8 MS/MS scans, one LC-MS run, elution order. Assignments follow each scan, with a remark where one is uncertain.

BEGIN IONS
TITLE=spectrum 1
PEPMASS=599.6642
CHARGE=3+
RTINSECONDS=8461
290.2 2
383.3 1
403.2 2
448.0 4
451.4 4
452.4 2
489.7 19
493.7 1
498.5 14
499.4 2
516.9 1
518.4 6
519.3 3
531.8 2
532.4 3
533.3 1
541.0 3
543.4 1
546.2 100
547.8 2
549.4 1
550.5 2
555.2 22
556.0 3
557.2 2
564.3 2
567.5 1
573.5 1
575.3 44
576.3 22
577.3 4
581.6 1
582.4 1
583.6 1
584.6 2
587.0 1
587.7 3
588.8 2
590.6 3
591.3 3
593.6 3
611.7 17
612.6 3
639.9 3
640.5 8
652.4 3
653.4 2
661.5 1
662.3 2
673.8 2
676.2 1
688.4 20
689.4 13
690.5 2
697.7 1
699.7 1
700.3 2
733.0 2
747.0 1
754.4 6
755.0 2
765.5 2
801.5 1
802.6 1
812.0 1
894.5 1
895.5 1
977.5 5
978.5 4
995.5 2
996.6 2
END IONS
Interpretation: [TMTpro]-FAELETILGDIDR selected as M+1
Certainty: 0.99
Monoisotopic mass: 1794.9688 Da | Share of listed intensity explained: 59% | Bonds covered: 5 of 12 | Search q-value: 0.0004 | Protein match: Crooked neck-like protein 1 (CRNKL1, Q9BZJ0) | Protein positions: 646-658 | Taxon: Homo sapiens
Marked peaks: 546.2: b7-H2O(2+), 575.3: y5, 555.2: b7(2+), 688.4: y6, 611.7: b8(2+), 498.5: b6(2+), 518.4: y4, 977.5: b6-H2O, 978.5: b6-H2O isotope, 639.9: b9(2+), 652.4: b3, 519.3: y4 isotope

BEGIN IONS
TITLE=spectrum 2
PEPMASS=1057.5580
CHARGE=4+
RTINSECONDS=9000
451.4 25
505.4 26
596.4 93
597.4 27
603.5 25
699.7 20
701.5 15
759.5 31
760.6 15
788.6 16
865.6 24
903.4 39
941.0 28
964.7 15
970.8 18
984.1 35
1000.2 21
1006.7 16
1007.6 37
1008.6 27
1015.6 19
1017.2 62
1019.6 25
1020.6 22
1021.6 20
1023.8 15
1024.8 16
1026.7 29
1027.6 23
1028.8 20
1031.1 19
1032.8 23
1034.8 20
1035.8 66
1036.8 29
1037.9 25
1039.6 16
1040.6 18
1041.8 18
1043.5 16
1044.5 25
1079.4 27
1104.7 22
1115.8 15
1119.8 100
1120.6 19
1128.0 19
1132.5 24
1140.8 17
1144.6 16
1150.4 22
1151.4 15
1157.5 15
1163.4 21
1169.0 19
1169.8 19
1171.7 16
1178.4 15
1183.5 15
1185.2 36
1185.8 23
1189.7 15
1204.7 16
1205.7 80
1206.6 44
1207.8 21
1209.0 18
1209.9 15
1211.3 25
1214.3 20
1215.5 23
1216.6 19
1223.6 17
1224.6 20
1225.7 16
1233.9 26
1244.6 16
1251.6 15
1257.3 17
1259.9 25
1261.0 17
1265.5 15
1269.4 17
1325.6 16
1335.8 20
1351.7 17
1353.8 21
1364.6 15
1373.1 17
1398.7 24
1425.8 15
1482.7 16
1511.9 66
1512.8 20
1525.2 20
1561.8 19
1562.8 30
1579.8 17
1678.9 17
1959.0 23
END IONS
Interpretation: [TMTpro]-TVPVSSNDTPPSALQEAAPLTSSMDPLPVFLYPPVQR selected as M+1
Certainty: 0.85
Also possible: something unlisted (0.15)
Monoisotopic mass: 4225.1942 Da | Share of listed intensity explained: 24% | Bonds covered: 12 of 36 | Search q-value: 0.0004 | Protein match: Pogo transposable element with ZNF domain (POGZ, Q7Z3K3) | Protein positions: 699-735 | Taxon: Homo sapiens
Marked peaks: 596.4: y5, 1205.7: b9, 1035.8: b18(2+), 1206.6: b9 isotope, 759.5: y6, 1026.7: b18-H2O(2+), 597.4: y5 isotope, 1079.4: y19(2+), 505.4: b2, 1019.6: y8, 1150.4: y21(2+), 1104.7: b8, 1561.8: y29(2+), 1140.8: b20(2+), 788.6: b5, 760.6: y6 isotope, 1425.8: y12, 701.5: b4

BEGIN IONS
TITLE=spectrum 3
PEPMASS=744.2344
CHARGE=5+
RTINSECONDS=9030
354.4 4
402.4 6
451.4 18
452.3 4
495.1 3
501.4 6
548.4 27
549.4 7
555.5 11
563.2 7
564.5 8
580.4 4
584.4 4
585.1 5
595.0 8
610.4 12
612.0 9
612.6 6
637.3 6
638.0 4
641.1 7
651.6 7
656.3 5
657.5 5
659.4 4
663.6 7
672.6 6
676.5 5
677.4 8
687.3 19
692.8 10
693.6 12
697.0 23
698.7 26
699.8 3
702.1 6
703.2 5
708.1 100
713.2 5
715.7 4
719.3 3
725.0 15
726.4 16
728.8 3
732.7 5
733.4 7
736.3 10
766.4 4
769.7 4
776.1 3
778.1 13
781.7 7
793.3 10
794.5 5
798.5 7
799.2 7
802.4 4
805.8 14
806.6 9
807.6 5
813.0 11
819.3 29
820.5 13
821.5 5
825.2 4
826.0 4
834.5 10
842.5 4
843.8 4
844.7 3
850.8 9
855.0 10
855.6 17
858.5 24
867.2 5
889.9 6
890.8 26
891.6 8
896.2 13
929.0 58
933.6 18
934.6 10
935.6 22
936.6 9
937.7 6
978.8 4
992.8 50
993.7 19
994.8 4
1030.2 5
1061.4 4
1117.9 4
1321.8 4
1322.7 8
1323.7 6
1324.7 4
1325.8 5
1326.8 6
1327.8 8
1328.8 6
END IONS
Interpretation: [TMTpro]-SFAPILPHLAEEVFQHIPYIK[TMTpro]EPK[TMTpro] selected as M+1
Certainty: 0.95
Monoisotopic mass: 3715.1323 Da | Share of listed intensity explained: 39% | Bonds covered: 14 of 23 | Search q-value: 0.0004 | Protein match: Isoleucine--tRNA ligase, mitochondrial (IARS2, Q9NSE4) | Protein positions: 833-856 | Taxon: Homo sapiens
Marked peaks: 708.1: b16(3+), 929.0: b14(2+) or y18(3+), 992.8: b15(2+), 548.4: y2, 933.6: b6, 451.4: y1, 805.8: b12(2+), 778.1: b18(3+), 610.4: b3, 693.6: y6(2+), 813.0: y15(3+), 555.5: y4(2+), 855.0: b13(2+), 934.6: b6 isotope, 850.8: y16(3+), 612.0: y5(2+), 677.4: y3, 549.4: y2 isotope, 659.4: y3-H2O, 452.3: y1 isotope

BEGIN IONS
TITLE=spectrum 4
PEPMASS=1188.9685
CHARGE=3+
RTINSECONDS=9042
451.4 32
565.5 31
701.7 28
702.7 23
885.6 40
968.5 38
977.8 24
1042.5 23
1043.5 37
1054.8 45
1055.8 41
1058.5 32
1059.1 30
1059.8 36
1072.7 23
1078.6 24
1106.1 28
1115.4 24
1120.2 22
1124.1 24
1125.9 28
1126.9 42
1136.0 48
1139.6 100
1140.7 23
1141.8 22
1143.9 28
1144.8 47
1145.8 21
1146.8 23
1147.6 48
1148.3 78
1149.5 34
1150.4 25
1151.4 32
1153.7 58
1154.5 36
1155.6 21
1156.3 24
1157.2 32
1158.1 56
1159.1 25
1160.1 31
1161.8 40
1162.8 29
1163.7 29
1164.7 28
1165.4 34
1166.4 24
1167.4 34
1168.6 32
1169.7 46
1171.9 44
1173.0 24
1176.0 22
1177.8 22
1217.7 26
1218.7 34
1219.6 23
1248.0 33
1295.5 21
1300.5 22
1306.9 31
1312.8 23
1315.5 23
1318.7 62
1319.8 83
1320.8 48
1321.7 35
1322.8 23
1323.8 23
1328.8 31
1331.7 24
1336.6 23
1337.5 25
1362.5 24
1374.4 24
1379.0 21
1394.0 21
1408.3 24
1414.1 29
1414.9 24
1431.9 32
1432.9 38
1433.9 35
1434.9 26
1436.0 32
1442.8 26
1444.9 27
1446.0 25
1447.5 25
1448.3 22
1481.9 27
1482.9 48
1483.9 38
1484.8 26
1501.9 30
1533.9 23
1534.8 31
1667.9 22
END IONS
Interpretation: [TMTpro]-LLGLPEDYLYGQTTTYLTYNDFINK[TMTpro] selected as M+1
Certainty: 0.40
Also possible: [TMTpro]-LLGLPEDYLYGQTTTYLTYN[Deamidated]DFINK[TMTpro] (0.35); [TMTpro]-LLGLPEDYLYGQTTTYLTYNDFIN[Deamidated]K[TMTpro] (0.05); something unlisted (0.20)
Marked peaks under the best match: 1318.7: y8 or b9, 1054.8: y6, 1165.4: b18-H2O(2+), 451.4: y1, 1431.9: y9, 565.5: y2, 701.7: b4, 1481.9: b10, 1217.7: y7, 1312.8: b20(2+), 1042.5: b7 or y15(2+), 1177.8: a8

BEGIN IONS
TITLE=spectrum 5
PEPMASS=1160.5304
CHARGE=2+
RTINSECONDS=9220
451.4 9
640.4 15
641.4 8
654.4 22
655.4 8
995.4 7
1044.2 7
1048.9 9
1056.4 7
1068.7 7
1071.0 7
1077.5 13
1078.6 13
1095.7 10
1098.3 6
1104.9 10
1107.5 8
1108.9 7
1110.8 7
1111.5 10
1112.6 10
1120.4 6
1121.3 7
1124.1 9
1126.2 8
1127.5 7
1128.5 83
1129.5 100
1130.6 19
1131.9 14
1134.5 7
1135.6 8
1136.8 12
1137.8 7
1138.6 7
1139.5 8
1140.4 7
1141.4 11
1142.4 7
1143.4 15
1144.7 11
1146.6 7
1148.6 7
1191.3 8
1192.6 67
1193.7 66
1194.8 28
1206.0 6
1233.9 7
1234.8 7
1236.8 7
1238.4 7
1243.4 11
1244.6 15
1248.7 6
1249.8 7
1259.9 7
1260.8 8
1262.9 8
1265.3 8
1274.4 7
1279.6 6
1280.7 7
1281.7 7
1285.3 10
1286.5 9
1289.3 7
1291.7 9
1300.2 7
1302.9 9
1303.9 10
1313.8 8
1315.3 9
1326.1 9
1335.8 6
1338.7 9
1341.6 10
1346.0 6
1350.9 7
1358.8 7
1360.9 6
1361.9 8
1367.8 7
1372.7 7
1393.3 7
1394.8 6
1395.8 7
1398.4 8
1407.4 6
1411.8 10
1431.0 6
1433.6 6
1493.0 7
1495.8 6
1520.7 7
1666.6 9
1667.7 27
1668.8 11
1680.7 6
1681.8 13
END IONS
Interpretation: [TMTpro]-SFDFFEDPFEDFFGNR
Certainty: 0.80
Also possible: something unlisted (0.20)
Marked peaks: 1128.5: y9, 1192.6: b7, 654.4: b3, 640.4: y5, 1077.5: b6, 1111.5: y9-NH3, 1666.6: y13, 655.4: b3 isotope, 1372.7: y11, 1680.7: b11

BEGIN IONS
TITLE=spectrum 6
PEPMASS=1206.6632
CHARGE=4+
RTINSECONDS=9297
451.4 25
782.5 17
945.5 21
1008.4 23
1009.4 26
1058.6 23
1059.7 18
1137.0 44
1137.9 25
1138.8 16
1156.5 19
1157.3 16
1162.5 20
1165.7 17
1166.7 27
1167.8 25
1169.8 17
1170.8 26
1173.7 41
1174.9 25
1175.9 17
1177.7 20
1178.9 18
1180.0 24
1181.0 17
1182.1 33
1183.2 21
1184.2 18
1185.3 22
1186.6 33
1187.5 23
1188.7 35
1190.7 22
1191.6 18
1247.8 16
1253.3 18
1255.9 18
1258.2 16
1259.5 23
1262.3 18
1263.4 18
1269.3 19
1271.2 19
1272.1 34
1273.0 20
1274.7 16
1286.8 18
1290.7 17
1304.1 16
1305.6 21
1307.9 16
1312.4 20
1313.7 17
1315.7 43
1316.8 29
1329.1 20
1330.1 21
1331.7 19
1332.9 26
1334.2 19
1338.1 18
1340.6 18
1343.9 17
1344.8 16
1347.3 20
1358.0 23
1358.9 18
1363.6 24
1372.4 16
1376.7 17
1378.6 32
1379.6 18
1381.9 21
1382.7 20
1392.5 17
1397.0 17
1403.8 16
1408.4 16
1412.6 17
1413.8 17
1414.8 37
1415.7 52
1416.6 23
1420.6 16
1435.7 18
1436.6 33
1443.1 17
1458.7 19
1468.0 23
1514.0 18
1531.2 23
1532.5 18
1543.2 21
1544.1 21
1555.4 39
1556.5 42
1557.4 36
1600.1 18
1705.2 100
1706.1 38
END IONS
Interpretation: [TMTpro]-TNFDYLQEVPILTLDVNEDFK[TMTpro]DK[TMTpro]YESLVEK[TMTpro] selected as M+2
Certainty: 0.50
Also possible: [TMTpro]-TNFDYLQEVPILTLDVN[Deamidated]EDFK[TMTpro]DK[TMTpro]YESLVEK[TMTpro] selected as M+1 (0.50)
Protein match: Deoxycytidine kinase (DCK, P27707) | Protein positions: 223-252 | Taxon: Homo sapiens
Marked peaks under the best match: 1137.0: y21(3+), 1315.7: b8, 1414.8: b9, 1272.1: b24(3+) or y13(2+), 1186.6: b7, 1378.6: y15(2+), 1316.8: b8 isotope, 451.4: y1, 1187.5: b7 isotope, 1058.6: b6, 1008.4: y6, 945.5: b5, 1543.2: y18(2+) or b21-H2O(2+), 1059.7: b6 isotope, 782.5: b4

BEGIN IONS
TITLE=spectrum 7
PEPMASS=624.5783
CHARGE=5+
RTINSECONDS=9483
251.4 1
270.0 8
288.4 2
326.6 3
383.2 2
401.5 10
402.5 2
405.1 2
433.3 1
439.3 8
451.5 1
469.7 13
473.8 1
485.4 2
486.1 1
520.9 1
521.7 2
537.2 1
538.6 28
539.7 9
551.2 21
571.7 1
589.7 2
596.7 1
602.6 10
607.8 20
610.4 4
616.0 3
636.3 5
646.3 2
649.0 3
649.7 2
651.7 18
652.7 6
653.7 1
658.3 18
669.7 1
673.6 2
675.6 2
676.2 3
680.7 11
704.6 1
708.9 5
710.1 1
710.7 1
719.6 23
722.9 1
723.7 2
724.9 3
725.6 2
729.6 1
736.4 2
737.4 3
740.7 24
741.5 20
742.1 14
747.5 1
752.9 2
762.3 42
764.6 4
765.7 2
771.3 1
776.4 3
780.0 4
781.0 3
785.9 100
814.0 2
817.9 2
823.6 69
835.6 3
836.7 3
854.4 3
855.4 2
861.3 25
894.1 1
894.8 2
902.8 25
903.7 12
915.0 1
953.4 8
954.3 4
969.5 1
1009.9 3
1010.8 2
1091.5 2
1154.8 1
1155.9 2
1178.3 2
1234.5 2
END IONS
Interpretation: [TMTpro]-AK[TMTpro]EYITPFIRPVMQ[Deamidated]ALLHIIR
Certainty: 0.55
Also possible: [TMTpro]-AK[TMTpro]EYITPFIRPVMQALLHIIR selected as M+1 (0.30)
Protein match: Importin-7 (IPO7, O95373) | Protein positions: 531-551 | Taxon: Homo sapiens
Marked peaks under the best match: 785.9: b15(3+), 823.6: b16(3+), 762.3: b14(3+), 538.6: y4, 861.3: b17(3+), 719.6: b13(3+), 551.2: b4(2+), 607.8: b5(2+), 651.7: y5, 658.3: b6(2+), 469.7: b3(2+), 602.6: y15(3+), 401.5: y3, 539.7: y4 isotope, 270.0: y4(2+), 652.7: y5 isotope, 764.6: y6, 326.6: y5(2+), 835.6: y7, 288.4: y2, 405.1: b2(2+), 765.7: y6 isotope, 1178.3: b15(2+), 402.5: y3 isotope

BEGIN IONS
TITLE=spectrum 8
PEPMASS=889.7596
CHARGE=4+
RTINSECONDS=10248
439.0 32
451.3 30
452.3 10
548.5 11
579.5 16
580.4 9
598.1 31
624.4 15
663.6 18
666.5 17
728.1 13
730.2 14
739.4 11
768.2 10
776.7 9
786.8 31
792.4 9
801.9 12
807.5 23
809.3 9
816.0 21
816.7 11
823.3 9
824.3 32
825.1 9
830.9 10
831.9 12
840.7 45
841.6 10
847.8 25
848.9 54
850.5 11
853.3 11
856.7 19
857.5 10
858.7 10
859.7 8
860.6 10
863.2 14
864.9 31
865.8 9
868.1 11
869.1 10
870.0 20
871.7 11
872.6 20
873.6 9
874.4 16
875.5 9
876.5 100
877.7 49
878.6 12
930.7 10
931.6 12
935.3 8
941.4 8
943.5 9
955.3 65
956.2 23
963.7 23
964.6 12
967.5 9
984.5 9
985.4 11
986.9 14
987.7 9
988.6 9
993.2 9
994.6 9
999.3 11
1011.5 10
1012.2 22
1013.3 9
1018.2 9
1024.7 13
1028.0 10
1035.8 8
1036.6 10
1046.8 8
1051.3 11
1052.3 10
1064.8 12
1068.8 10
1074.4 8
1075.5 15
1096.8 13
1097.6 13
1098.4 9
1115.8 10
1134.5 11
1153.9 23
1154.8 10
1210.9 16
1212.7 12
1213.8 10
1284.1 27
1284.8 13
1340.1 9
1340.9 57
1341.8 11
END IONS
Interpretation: [TMTpro]-FTAPSM[Oxidation]ASVLEQLNVIN[Deamidated]GILFIPLSQK[TMTpro]
Certainty: 0.40
Also possible: [TMTpro]-FTAPSM[Oxidation]ASVLEQ[Deamidated]LNVINGILFIPLSQK[TMTpro] (0.25); [TMTpro]-FTAPSM[Oxidation]ASVLEQLNVINGILFIPLSQK[TMTpro] selected as M+1 (0.10); [TMTpro]-FTAPSM[Oxidation]ASVLEQLN[Deamidated]VINGILFIPLSQK[TMTpro] (0.05)
Protein match: Clustered mitochondria protein homolog (CLUH, O75153) | Protein positions: 1225-1251 | Taxon: Homo sapiens
Marked peaks under the best match: 876.5: y5, 955.3: b15(2+), 1340.9: b22(2+), 848.9: b13(2+), 877.7: y5 isotope, 439.0: y5(2+), 451.3: y1, 666.5: y3, 579.5: y2, 1210.9: b20(2+), 624.4: b3, 1212.7: b9, 1213.8: b9 isotope

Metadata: The specimen is from Homo sapiens. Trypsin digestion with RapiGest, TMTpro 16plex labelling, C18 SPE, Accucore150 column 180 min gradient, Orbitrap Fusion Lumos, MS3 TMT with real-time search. Sample conditions: strain: HEK293T; material: cultured cells; extract: AHA-labelled newly synthesized proteins, streptavidin enrichment. The digesting enzyme was trypsin. The mass spectrometer used was Orbitrap Fusion Lumos, with CID as the fragmentation method. Fragment tolerance: 0.5 m/z.